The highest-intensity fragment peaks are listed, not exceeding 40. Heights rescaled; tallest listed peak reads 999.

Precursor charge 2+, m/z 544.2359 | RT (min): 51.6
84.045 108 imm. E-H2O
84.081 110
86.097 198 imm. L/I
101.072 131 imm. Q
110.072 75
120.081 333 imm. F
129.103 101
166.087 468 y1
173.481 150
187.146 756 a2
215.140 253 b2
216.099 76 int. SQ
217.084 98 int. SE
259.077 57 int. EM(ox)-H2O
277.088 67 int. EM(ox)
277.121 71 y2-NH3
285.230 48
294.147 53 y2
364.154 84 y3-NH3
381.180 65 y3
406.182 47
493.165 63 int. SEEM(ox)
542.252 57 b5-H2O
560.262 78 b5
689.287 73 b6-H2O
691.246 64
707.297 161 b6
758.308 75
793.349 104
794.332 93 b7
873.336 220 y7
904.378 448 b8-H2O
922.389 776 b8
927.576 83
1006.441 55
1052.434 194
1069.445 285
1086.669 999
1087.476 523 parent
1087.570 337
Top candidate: TLSEEM(ox)SQF, 99%
Calculated mass: 1086.4539 Da; Precursor mass error: +3.0 ppm; Matched intensity: 66%; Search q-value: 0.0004; Source protein: DNA-dependent protein kinase catalytic subunit (PRKDC, P78527); Position in protein: 2035-2043; Species: Homo sapiens; Residues the ladder does not order: T1-L2, S3-E5

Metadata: The sample was taken from Homo sapiens. Sample details: run type: fraction series; strain: SK-N-MC expressing HLA-A*02:01; material: cells; health: Ewing sarcoma; treatment: untreated; extract: HLA class I peptides (bb7.2 immunoprecipitation); fraction: 2. Measurement was carried out with no protease digestion. Note that the instrument was Orbitrap Fusion.